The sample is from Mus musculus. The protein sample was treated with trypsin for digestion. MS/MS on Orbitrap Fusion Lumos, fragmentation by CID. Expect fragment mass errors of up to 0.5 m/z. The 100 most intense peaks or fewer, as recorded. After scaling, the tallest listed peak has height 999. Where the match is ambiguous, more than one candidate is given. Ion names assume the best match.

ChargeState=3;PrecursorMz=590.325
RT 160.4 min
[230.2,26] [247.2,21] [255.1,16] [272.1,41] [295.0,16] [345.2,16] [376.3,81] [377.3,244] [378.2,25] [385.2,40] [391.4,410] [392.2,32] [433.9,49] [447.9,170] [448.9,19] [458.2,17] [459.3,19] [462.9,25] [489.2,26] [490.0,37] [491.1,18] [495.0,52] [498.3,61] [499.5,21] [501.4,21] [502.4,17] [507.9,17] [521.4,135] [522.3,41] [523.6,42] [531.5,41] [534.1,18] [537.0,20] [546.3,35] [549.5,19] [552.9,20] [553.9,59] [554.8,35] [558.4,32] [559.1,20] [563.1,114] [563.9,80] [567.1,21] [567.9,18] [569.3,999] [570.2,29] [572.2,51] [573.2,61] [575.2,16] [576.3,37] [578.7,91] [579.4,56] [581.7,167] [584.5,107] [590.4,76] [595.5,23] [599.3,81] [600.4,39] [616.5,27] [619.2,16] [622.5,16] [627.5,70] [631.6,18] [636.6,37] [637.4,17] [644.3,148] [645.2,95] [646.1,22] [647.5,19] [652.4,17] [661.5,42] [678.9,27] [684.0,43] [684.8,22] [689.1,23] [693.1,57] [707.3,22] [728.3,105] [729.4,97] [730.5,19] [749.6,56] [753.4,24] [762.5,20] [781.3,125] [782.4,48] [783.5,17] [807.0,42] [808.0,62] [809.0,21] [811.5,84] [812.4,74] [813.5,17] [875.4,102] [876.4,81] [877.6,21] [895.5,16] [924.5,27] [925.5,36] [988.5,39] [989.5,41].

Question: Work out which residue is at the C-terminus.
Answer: R, arginine.

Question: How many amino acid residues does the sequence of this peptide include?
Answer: Residue count: 12.

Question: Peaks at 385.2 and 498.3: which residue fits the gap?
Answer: It works out to 113.1, which fits leucine or isoleucine (L/I) (residue mass 113.1).

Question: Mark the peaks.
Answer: 272.1 y2; 385.2 y3; 391.4 b4^2; 447.9 b5^2; 498.3 y4; 499.5 y4+i; 521.4 b6^2; 563.1 y9^2; 584.5 precursor-H2O^3; 599.3 y5; 600.4 y5+i; 644.3 b3; 728.3 y6; 781.3 b4; 782.4 b4+i; 875.4 y7; 988.5 y8

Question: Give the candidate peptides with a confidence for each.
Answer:
1. [TMT6plex]-W[Dioxidation]PVHLM[Oxidation]ETLLPR (90%)

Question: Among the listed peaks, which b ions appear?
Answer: b3, b4, b5 and b6.

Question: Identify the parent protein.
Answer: Glycogen phosphorylase, muscle form (Pygm, Q9WUB3), residues 388 to 399.

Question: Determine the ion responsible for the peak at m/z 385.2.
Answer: m/z: 385.2 | Ion: y3 | Description: the last 3 residues (LPR), charge 1+

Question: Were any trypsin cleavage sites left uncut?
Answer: It has none.